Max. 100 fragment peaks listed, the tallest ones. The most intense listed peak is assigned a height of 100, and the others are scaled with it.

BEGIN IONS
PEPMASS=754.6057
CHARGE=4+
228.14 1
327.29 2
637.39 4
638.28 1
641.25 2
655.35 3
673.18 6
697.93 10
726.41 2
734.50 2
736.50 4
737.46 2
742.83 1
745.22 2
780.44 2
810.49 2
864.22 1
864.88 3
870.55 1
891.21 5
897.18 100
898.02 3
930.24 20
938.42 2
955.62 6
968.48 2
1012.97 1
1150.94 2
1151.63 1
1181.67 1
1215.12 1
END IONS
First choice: INVPYQFEDGPGDHDYAYWDQAIK[Label:13C(6)15N(2)]R[Label:13C(6)15N(4)]
Confidence: highly likely, 90%
Chemical formula: C125[13C]12H189N29[15N]6O42
Intensity explained: 71%
Bonds covered: 4 of 24
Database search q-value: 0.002
From protein: S-formylglutathione hydrolase (estA, A0A0H3KFB7)
Residues: 221-245
Precursor neutral mass: 3014.394 Da
Stretches of unproven order: I1-N2, Y5-D9, G10-R25
Ion assignments: 955.62 (y16++), 637.39 (y16+++), 864.88 (y21+++), 897.18 (y22+++), 930.24 (y23+++), 891.21 (y22-H2O+++)

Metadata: The analysed material came from Staphylococcus aureus subsp. aureus str. Newman. Recorded for this sample: strain: Newman; material: cells; medium: chemically defined medium without methionine; treatment: methionine addition after methionine deprivation; dose: 10 mM methionine. The peptides result from digestion with trypsin. MS2 resolution: low (0.5 m/z tolerance).